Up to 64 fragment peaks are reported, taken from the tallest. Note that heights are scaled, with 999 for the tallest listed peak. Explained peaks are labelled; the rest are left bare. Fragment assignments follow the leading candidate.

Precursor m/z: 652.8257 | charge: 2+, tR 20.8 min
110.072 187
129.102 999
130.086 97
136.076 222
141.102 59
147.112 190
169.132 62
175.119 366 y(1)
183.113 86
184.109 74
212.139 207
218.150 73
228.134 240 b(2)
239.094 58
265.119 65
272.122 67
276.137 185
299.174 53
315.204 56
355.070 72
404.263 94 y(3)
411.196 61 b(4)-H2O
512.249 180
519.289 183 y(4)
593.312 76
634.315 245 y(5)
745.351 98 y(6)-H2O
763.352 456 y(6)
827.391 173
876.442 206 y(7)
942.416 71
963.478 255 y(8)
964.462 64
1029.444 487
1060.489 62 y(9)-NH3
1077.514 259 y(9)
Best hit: LNNSIEDDTKR
Est. probability: 0.99
Modifications: none
Chemical formula: C52H89N17O22
Precursor error: +0.0 ppm
Matched intensity: 40%
Backbone bonds with an ion: 8 of 10
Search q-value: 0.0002
Precursor neutral mass: 1303.637 Da
Probable second peptide in the scan: M(ox)KSDSLDSYSR/2 at m/z 652.79, with 276.137 b(2) | 512.249 y(4) | 827.391 y(7) | 942.416 y(8) | 1029.444 y(9)

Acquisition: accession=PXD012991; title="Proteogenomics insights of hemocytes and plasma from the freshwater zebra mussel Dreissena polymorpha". The sample derives from Dreissena polymorpha. Protein cleavage by trypsin. Instrument | Q Exactive.